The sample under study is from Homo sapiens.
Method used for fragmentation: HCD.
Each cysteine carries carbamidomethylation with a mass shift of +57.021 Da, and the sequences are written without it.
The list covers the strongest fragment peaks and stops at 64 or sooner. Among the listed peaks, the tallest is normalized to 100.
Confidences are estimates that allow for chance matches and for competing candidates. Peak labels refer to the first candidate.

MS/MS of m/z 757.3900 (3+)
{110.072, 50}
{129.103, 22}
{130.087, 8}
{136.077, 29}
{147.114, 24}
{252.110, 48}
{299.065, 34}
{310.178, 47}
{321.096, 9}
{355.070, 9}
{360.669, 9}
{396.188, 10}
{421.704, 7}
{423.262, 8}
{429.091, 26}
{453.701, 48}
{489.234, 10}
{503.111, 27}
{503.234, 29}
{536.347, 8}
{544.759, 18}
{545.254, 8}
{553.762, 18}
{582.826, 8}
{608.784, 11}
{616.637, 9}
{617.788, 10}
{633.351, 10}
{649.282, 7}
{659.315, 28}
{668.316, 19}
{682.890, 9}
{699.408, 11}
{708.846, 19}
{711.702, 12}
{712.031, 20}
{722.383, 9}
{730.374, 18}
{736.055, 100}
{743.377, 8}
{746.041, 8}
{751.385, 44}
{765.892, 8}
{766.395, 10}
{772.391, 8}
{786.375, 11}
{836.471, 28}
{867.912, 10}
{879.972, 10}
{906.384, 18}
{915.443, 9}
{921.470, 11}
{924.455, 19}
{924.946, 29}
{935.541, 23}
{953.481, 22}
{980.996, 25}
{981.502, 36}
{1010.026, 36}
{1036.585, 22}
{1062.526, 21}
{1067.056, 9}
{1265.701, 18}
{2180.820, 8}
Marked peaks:
  147.114 y1
  310.178 y2
  423.262 y3
  536.347 y4
  699.408 y5
  836.471 y6
  935.541 y7
  1036.585 y8
  582.826 y9²⁺
  1265.701 y10
  633.351 y10²⁺
  682.890 y11²⁺
  879.972 y15²⁺
  953.481 y16²⁺
  1010.026 y17²⁺
  1067.056 y18²⁺
  711.702 y18³⁺
  252.110 b2
  649.282 b5
  360.669 b6²⁺
  396.188 b7²⁺
  906.384 b8
  453.701 b8²⁺
  503.234 b9²⁺
  553.762 b10²⁺
  617.788 b11²⁺
  668.316 b12²⁺
  786.375 b14²⁺
  867.912 b15²⁺
  924.455 b16²⁺
  980.996 b17²⁺
  1062.526 b18²⁺
  129.103 y1-H2O
  130.087 y1-NH3
  544.759 b10-H2O²⁺
  545.254 b10-NH3²⁺
  608.784 b11-H2O²⁺
  659.315 b12-H2O²⁺
  708.846 b13-H2O²⁺
  915.443 b16-H2O²⁺
  736.055 prec-CH4SO³⁺
  751.385 prec-H2O³⁺
  110.072 Imm-H
  136.077 Imm-Y
  712.031 y18³⁺ iso1
  981.502 b17²⁺ iso1
Peptide matches:
1. HNLM(ox)HAADVTQTVHYLLYK 99%
Molecular formula: C102H156N28O29S
Calculated monoisotopic mass: 2269.1314 Da
Mass error: +7.4 ppm
Source protein: Dual specificity calcium/calmodulin-dependent 3',5'-cyclic nucleotide phosphodiesterase 1C (PDE1C, Q14123)
Taxon: Homo sapiens
Observed mass: 2269.148 Da
Residues the ladder does not order: none